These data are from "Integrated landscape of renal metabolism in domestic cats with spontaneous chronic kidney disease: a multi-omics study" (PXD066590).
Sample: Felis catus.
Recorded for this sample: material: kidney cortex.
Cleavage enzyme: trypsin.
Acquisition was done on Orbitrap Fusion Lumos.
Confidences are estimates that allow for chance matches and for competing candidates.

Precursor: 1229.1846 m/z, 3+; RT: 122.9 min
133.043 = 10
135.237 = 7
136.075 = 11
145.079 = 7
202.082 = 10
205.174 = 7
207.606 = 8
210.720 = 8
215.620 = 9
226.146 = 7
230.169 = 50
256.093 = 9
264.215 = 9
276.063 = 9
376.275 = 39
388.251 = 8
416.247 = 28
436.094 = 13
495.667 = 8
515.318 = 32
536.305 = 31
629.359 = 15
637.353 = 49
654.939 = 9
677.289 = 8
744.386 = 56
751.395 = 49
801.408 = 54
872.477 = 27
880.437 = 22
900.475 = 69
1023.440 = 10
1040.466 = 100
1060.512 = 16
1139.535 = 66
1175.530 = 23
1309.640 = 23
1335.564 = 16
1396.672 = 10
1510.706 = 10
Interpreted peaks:
133.043: C(cam) immonium
136.075: Y immonium
202.082: internal NS
230.169: cleaved tag
276.063: internal C(cam)D
376.275: y1
388.251: a1
416.247: b1
436.094: internal C(cam)DC(cam)
515.318: b2
536.305: y2
629.359: b3
637.353: y3
744.386: b4
751.395: y4
801.408: b5
872.477: a6
880.437: y5
900.475: b6
1023.440: y6-NH3
1040.466: y6
1060.512: b7
1139.535: y7
1175.530: b8
1309.640: y9
1335.564: b9
1396.672: y10
1510.706: y11
Proposed sequence: (tmt)-WVNDGVC(cam)DC(cam)C(cam)DGTDEYNSGIVC(cam)ENTC(cam)K(tmt)
Confidence in the match: almost certain
PTMs: a TMT 6/10/11-plex tag on the N-terminus, carbamidomethylation on C7, carbamidomethylation on C9, carbamidomethylation on C10, carbamidomethylation on C22, carbamidomethylation on C26 and a TMT 6/10/11-plex tag on K27 | Chemical formula: C143[13C]8H231N39[15N]2O56S5 | Calculated mass: 3684.5301 Da | Share of listed intensity explained: 90% | Backbone bonds with an ion: 19 of 26 | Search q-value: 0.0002 | From protein: Glucosidase 2 subunit beta (PRKCSH, A0ABI7ZR54) | Species: Felis catus | Residues whose order the peaks leave open: C10-Y16, G19-I20